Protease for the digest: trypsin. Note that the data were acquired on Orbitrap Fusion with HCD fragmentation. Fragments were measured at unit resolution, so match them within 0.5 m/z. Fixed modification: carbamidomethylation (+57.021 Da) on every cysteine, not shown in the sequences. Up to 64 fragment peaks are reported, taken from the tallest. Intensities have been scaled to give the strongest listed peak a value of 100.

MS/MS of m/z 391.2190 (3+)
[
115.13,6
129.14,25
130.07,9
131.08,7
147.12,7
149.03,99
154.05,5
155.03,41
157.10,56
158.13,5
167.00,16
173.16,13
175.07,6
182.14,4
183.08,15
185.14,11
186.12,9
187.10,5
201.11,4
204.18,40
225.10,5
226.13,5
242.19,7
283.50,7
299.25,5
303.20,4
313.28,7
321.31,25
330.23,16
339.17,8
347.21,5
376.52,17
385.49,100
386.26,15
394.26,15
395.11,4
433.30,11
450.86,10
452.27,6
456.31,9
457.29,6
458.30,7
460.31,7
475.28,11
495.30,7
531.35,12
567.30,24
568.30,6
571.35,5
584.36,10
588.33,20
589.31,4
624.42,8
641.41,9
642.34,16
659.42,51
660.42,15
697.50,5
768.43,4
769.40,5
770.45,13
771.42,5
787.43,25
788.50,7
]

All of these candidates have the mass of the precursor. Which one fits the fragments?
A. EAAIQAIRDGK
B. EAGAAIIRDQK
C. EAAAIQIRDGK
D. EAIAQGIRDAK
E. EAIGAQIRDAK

Best fit: A

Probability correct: 99%
Peak assignments: 385.49 (p-H2O+++); 659.42 (y(6)); 204.18 (y(2)); 787.43 (y(7)); 129.14 (y(1)-H2O); 321.31 (y(6)-H2O++); 567.30 (b(6)-NH3); 588.33 (y(5)); 330.23 (y(6)++); 642.34 (y(6)-NH3); 660.42 (y(6) iso1); 183.08 (b(2)-H2O); 394.26 (y(7)++); 173.16 (a(2)); 770.45 (y(7)-NH3); 475.28 (y(4)); 450.86 (y(8)++); 584.36 (b(6)); 641.41 (y(6)-H2O); 147.12 (y(1)); 788.50 (y(7) iso1); 495.30 (b(5)-H2O); 458.30 (y(4)-NH3); 568.30 (b(6)-NH3 iso1); 697.50 (b(7)); 571.35 (y(5)-NH3); 771.42 (y(7)-NH3 iso1); 589.31 (y(5) iso1); 201.11 (b(2))